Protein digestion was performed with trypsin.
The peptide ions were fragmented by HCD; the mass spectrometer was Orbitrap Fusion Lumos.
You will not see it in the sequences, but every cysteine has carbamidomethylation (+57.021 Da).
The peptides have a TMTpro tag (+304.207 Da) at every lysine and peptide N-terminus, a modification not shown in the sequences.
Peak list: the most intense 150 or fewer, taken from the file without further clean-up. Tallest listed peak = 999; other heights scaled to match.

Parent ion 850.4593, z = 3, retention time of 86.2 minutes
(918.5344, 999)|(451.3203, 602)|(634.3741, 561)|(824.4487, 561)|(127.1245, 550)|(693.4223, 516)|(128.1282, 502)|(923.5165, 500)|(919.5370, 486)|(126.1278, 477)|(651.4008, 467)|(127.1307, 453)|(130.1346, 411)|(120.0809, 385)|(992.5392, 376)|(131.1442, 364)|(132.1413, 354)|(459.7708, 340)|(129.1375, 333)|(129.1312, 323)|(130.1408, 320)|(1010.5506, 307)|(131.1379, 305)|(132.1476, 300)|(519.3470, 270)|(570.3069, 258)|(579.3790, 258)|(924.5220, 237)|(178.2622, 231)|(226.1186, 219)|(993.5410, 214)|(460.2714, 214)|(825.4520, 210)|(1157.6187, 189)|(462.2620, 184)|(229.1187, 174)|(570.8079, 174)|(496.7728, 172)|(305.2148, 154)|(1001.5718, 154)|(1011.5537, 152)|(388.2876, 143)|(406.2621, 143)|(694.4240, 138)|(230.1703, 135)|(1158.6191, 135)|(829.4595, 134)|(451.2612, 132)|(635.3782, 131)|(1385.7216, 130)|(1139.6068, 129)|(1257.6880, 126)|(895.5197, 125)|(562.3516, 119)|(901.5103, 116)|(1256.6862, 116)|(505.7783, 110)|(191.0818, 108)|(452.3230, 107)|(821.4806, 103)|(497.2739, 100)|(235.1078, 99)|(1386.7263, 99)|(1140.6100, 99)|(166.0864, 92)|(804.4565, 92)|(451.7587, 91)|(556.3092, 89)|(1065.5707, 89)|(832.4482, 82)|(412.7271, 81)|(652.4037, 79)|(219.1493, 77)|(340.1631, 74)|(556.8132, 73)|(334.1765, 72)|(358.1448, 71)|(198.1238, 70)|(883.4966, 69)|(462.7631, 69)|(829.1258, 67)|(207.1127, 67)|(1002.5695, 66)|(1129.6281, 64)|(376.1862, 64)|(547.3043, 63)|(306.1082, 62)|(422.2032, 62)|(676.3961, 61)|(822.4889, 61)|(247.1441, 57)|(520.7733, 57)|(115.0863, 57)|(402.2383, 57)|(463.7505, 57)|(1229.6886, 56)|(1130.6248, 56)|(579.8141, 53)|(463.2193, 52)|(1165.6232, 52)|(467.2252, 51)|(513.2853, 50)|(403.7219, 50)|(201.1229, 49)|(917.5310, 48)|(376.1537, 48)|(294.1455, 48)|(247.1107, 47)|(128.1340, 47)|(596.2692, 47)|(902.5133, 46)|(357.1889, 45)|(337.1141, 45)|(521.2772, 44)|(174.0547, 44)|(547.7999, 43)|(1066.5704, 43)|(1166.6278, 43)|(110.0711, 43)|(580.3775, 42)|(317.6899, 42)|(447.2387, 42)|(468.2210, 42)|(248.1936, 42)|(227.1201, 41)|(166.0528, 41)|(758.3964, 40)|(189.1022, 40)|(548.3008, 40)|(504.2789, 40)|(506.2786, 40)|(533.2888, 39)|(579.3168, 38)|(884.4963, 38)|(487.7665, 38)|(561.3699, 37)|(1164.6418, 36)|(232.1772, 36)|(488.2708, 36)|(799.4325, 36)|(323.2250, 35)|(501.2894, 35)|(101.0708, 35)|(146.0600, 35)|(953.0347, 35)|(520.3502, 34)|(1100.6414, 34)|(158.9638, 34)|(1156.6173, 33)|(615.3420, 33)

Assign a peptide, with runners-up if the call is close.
{"TIDW[+3.9949]VSFVEVM[+15.9949]PQNQK": "90%"}

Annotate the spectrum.
  101.0708 Imm-Q
  120.0809 Imm-F
  126.1278 tag reporter
  127.1245 tag reporter
  127.1307 tag reporter
  128.1282 tag reporter
  128.1340 tag reporter
  129.1312 tag reporter
  129.1375 tag reporter
  130.1346 tag reporter
  130.1408 tag reporter
  131.1379 tag reporter
  131.1442 tag reporter
  132.1413 tag reporter
  132.1476 tag reporter
  198.1238 internal PQ-28
  201.1229 internal ID-28
  207.1127 internal SF-28
  219.1493 internal FV-28
  226.1186 internal PQ
  227.1201 internal PQ M+1
  229.1187 internal ID
  235.1078 internal SF
  247.1107 internal VM[+15.9949]
  247.1441 internal FV
  305.2148 whole tag
  306.1082 internal DW[+3.9949]
  334.1765 internal VSF
  340.1631 internal PQN
  358.1448 internal EVM[+15.9949]-18
  376.1537 internal EVM[+15.9949]
  376.1862 internal FVE
  406.2621 b1
  451.2612 y5-17^2+
  451.3203 y1
  451.7587 y5-17^2+ M+1
  452.3230 y1 M+1
  459.7708 y5^2+
  460.2714 y5^2+ M+1
  463.2193 internal SFVE
  468.2210 internal PQNQ
  501.2894 y6-64^2+
  519.3470 b2
  520.3502 b2 M+1
  533.2888 y6^2+
  561.3699 y2-18
  562.3516 y2-17
  579.3790 y2
  580.3775 y2 M+1
  634.3741 b3
  635.3782 b3 M+1
  676.3961 y3-17
  693.4223 y3
  694.4240 y3 M+1
  804.4565 y4-17
  821.4806 y4
  822.4889 y4 M+1
  824.4487 b4
  825.4520 b4 M+1
  829.1258 parent-64^3+
  829.4595 parent-64^3+ M+1
  895.5197 a5
  901.5103 y5-17
  902.5133 y5-17 M+1
  918.5344 y5
  919.5370 y5 M+1
  923.5165 b5
  924.5220 b5 M+1
  992.5392 b6-18
  993.5410 b6-18 M+1
  1001.5718 y6-64
  1002.5695 y6-64 M+1
  1010.5506 b6
  1011.5537 b6 M+1
  1065.5707 y6
  1066.5704 y6 M+1
  1100.6414 y7-64
  1129.6281 a7
  1130.6248 a7 M+1
  1139.6068 b7-18
  1140.6100 b7-18 M+1
  1157.6187 b7
  1158.6191 b7 M+1
  1164.6418 y7
  1229.6886 y8-64
  1256.6862 b8
  1257.6880 b8 M+1
  1385.7216 b9
  1386.7263 b9 M+1

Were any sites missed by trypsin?
No missed sites.